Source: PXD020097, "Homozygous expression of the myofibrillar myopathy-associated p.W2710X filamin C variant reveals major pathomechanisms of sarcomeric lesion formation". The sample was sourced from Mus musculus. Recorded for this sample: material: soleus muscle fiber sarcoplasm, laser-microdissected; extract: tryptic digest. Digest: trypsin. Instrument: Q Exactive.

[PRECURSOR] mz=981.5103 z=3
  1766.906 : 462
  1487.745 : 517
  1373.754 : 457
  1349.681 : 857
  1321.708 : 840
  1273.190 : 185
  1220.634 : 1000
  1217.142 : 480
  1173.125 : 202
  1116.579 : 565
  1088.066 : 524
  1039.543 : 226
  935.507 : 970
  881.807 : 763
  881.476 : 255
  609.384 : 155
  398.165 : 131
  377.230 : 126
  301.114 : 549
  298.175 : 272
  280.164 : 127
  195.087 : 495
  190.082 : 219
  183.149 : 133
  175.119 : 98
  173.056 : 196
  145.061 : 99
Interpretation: DGQPLSLGPHIEIVHEGLDYYALHIR
Conf.: fairly confident
Mods: none; Molecular formula: C134H204N36O39; Monoisotopic mass: 2941.5086 Da; Mass error: +0.1 ppm; Share of listed intensity explained: 73%; Protein match: Titin (Ttn, A2ASS6); Position in protein: 33619-33644; Species: Mus musculus
Interpreted peaks:
1220.634,y10
935.507,y7
1349.681,y11
1321.708,y23++
881.807,y23+++ isotope
1116.579,y19++
301.114,b3
1088.066,y18++
298.175,int. PLS
881.476,y23+++
1039.543,y17++
1173.125,y20++
173.056,b2
1273.190,y22++
609.384,y5
398.165,b4
280.164,int. PLS-H2O
145.061,a2
175.119,y1